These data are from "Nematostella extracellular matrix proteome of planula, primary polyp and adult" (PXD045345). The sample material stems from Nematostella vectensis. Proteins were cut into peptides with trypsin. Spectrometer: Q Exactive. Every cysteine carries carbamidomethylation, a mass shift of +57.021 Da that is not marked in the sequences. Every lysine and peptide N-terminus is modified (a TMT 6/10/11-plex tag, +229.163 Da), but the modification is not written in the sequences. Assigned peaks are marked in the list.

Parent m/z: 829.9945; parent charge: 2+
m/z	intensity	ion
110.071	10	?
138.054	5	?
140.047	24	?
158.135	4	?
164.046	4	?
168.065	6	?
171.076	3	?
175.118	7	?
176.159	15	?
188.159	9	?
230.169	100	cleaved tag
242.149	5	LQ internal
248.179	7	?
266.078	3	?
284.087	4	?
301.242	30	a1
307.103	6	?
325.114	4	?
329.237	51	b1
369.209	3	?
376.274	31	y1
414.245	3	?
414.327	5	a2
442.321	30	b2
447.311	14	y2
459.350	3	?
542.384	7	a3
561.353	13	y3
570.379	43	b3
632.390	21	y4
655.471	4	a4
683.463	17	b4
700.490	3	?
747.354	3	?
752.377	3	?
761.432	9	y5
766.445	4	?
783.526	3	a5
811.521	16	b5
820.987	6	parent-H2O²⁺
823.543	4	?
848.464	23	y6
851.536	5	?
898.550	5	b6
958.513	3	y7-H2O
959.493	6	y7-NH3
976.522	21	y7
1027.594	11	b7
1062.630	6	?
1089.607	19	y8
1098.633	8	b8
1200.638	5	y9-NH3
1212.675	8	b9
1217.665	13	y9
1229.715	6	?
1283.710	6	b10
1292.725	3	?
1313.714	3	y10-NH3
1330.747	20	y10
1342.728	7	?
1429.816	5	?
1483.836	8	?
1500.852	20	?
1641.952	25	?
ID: VLQLQSEANAK
ID confidence: 99%
Calculated monoisotopic mass: 1657.9769 Da
Organism: Nematostella vectensis
Order not fixed by the main ion series: none